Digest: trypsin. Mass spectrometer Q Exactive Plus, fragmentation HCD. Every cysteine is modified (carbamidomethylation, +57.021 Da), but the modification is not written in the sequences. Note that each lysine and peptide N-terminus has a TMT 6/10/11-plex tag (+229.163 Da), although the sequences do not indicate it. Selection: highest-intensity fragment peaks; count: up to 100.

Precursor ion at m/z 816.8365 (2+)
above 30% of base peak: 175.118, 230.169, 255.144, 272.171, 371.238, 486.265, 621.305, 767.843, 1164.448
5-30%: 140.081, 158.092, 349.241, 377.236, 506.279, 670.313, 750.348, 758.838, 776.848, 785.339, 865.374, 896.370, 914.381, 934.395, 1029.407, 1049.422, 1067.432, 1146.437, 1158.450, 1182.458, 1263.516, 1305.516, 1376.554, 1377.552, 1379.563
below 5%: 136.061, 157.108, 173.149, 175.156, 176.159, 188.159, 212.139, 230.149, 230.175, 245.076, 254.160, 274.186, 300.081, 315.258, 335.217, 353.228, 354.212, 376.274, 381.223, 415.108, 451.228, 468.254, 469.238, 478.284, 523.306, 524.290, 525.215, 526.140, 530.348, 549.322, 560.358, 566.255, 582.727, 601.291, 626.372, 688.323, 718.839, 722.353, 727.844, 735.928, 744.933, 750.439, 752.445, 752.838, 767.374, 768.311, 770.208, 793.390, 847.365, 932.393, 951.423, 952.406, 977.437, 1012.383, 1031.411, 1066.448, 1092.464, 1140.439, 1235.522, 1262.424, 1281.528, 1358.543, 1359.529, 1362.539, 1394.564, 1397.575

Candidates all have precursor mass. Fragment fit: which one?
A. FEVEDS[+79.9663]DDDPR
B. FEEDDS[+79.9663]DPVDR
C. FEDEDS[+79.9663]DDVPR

The answer is C, FEDEDS[+79.9663]DDVPR. Matches (b and y ions) = 4 for A, 7 for B and 11 for C.

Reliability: secure, 99%
Peak annotations: 157.108 [y1-H2O], 158.092 [y1-NH3], 175.118 [y1], 230.169 [tag ion], 245.076 [int ED], 254.160 [y2-H2O], 255.144 [y2-NH3], 272.171 [y2], 349.241 [a1], 353.228 [y3-H2O], 354.212 [y3-NH3], 371.238 [y3], 377.236 [b1], 468.254 [y4-H2O], 469.238 [y4-NH3], 478.284 [a2], 486.265 [y4], 506.279 [b2], 601.291 [y5], 621.305 [b3], 670.313 [y6-H3PO4], 722.353 [a4], 750.348 [b4], 767.843 [precursor-H3PO4^2+], 785.339 [y7-H3PO4], 847.365 [b5-H2O], 865.374 [b5], 914.381 [y8-H3PO4], 934.395 [b6-H3PO4], 1029.407 [y9-H3PO4], 1049.422 [b7-H3PO4], 1158.450 [y10-H3PO4], 1164.448 [b8-H3PO4], 1262.424 [b8], 1263.516 [b9-H3PO4]